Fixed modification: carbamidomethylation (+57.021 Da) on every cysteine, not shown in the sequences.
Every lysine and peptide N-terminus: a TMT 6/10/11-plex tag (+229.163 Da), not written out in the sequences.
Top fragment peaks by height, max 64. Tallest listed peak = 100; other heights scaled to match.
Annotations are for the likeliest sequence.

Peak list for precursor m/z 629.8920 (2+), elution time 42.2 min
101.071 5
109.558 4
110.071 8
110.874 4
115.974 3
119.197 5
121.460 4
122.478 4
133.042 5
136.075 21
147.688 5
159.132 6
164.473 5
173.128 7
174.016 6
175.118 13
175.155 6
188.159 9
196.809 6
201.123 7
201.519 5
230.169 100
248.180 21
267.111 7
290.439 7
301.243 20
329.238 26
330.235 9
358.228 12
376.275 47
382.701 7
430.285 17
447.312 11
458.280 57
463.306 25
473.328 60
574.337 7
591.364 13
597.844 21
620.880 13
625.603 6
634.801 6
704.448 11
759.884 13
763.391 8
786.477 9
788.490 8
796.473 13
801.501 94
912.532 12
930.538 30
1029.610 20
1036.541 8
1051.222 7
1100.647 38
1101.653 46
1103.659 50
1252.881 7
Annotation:
376.28  y1 +K
463.31  y2 +S
591.36  y3 +Q
704.45  y4 +L
801.50  y5 +P
930.54  y6 +E
329.24  b1 +V
458.28  b2 +E
796.47  b5 +PLQ
574.34  y3-NH3
912.53  y6-H2O
301.24  a1
430.29  a2
620.88  prec-H2O^2
101.07  immonium Q
230.17  intact tag
Leading candidate: VEPLQSK
Posterior probability: 99%
Could also be: -
Calculated mass: 1257.7698 Da
Mass error: -0.3 ppm
Matched intensity: 49%
Backbone bonds with an ion: 6 of 6
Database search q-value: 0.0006
Source protein: Mannose receptor C-type 1 (MRC1, A0ABI7XE34)
Residues: 1285-1291
Protein's organism: Felis catus
Neutral mass: 1257.769 Da
Stretches of unproven order: none

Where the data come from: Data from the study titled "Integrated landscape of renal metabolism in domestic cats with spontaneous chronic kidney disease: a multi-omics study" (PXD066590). Source organism: Felis catus. The sample: material: kidney cortex. Protease: trypsin. These spectra were measured on Orbitrap Fusion Lumos.